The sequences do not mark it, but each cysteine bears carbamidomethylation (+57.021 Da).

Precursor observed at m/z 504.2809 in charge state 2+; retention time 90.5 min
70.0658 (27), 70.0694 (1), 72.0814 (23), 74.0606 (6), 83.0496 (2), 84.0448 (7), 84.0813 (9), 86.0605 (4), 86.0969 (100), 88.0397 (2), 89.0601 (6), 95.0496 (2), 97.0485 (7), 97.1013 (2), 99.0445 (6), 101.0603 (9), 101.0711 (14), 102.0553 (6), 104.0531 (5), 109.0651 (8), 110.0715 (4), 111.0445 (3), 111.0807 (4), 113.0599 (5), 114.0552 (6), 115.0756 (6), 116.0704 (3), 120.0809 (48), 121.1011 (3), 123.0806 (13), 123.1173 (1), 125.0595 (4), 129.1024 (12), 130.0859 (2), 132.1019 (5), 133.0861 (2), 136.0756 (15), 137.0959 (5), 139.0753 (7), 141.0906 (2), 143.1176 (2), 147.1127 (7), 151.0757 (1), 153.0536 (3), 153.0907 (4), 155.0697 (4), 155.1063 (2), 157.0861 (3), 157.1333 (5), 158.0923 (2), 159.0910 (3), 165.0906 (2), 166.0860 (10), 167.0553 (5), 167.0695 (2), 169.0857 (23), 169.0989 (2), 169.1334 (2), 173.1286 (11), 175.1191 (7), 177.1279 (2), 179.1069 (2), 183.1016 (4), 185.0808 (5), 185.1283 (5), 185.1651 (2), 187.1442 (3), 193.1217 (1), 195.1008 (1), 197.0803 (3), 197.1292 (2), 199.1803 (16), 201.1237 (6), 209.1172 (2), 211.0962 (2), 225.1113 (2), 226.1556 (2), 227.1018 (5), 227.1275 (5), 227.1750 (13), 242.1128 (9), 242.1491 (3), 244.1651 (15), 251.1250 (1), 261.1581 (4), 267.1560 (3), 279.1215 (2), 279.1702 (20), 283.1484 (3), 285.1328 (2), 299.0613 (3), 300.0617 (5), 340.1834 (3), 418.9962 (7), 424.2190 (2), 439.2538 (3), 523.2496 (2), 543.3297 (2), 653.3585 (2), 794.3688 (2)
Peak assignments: immonium L/I (86.0969), immonium F (120.0809), immonium P (70.0658), immonium V (72.0814), immonium Y (136.0756), y2 (244.1651), immonium Q (101.0711), y1-H2O (129.1024), immonium K-NH3 (84.0813), b2 (242.1128), y1 (147.1127), immonium Q-NH3 (84.0448), b1 (114.0552), a1 (86.0605), y2-H2O (226.1556), y5 (653.3585), y1-NH3 (130.0859), int. LFY (424.2190)
Peptide matches:
1) (ac)-AQLFYVPK: 95%
Modified residues: acetylation on the N-terminus
Calculated mass: 1006.5488 Da
Mass error: -1.5 ppm
Bond coverage: 5 of 7
Source protein: Uncharacterized protein (GL50803_0013274, A0A644FBL9)
Position in protein: 2-9
Order not fixed by the main ion series: F4-V6

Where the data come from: Species of origin: Giardia lamblia ATCC 50803. Proteomic comparison of two UV-mutagenesis-derived, in vitro selected metronidazole-resistant Giardia intestinalis lines (M1, M2) and a spontaneous sensitive revertant (M1NR) with their parental line WB-C6, to find changes underlying metronidazole resistance. Four replicates per line were grown without metronidazole; M1 was also grown with 20 µM metronidazole. Sample details: material: trophozoite cells; medium: TYI-S-33; strain: WB-C6; genotype: parental, metronidazole sensitive. Digestion of the proteins employed trypsin. MS/MS on Q Exactive Plus, fragmentation by HCD.